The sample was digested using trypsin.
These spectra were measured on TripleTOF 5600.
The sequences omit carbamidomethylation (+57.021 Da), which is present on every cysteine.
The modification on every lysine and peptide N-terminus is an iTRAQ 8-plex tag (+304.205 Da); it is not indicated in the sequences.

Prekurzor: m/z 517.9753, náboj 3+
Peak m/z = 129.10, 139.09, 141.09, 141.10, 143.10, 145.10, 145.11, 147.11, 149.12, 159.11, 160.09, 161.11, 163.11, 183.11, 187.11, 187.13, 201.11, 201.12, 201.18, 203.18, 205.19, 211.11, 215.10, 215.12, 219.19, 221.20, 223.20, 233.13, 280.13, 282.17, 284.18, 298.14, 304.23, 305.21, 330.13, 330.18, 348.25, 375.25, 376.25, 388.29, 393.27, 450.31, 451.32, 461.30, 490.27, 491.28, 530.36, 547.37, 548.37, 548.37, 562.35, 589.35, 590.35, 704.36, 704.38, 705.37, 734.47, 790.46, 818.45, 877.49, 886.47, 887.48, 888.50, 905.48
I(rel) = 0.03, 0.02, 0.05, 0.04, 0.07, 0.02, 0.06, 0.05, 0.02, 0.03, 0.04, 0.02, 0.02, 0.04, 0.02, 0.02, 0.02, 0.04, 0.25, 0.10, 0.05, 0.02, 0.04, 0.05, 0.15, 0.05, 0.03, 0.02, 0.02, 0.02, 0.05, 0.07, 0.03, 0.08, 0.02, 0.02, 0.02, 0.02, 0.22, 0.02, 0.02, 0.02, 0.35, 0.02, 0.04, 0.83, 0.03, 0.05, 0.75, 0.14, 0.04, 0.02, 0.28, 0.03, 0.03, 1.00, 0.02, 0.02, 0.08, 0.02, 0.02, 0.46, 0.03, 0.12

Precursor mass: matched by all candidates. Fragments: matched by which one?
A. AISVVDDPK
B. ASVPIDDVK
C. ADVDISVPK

Select C (ADVDISVPK). Matches (b and y ions) = 4 for A, 3 for B and 9 for C.

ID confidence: near certain
Peak identities: b4 705.37, b2 491.28, b6-H2O 887.48, y1 451.32, b3 590.35, b1 376.25, y2 548.37, b6 905.48, intact tag 305.21, b5 818.45, int(IS-H2O) 183.11, int(DV) 215.10, int(IS) 201.12, a3 562.35, y2-H2O 530.36, a1 348.25, a5 790.46, int(DVD) 330.13, a6 877.49, y4 734.47